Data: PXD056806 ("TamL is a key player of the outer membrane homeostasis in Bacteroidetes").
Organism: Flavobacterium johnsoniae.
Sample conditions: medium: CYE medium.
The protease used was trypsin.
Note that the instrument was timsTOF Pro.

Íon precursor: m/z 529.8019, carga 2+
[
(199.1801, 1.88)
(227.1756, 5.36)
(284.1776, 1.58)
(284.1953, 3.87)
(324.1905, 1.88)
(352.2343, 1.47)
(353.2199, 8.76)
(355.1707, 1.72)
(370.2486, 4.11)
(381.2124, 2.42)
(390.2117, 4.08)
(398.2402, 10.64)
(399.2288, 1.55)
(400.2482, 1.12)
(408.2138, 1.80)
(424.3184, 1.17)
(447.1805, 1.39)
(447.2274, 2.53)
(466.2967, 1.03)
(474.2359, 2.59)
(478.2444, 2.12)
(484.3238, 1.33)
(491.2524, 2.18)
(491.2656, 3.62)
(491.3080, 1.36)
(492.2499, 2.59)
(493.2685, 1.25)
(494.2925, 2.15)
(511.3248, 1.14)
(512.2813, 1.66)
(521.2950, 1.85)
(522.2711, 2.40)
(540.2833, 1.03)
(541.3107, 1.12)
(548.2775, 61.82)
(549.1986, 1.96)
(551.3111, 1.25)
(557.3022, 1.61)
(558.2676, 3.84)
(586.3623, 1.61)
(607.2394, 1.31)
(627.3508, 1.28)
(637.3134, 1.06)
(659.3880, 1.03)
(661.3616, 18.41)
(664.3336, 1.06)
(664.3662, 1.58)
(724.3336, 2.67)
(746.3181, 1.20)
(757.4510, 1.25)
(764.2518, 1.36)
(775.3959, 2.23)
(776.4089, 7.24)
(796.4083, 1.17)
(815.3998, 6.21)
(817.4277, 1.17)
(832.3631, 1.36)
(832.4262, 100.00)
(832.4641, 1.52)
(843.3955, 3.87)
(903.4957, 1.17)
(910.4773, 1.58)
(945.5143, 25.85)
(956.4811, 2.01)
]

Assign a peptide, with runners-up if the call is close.
  IIGNIGTSQR (99%)

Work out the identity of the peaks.
y8 (832.43); y5 (548.28); y9 (945.51); y6 (661.36); b4 (398.24); y8-NH3 (815.40); b2 (227.18); y3 (390.21); b3 (284.20); y4-NH3 (474.24); b4-NH3 (381.21); y7 (775.40); y4 (491.25); b5-NH3 (494.29); a2 (199.18); p-NH3 2+ (521.30); b6-NH3 (551.31); b5 (511.32)

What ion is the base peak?
The ion observed at m/z 832.4262 is y8. It represents the last 8 residues (GNIGTSQR), charge 1+.

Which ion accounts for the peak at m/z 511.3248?
The identity of the m/z 511.3248 peak is b5: the first 5 residues (IIGNI), charge 1+.

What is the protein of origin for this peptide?
Iron complex outermembrane recepter protein (SAMN05444388_102383, A0A1M5J4K2), residues 406 to 415; it is shared, with other genes numbering 1.

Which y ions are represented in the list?
y3, y4, y5, y6, y7, y8 and y9.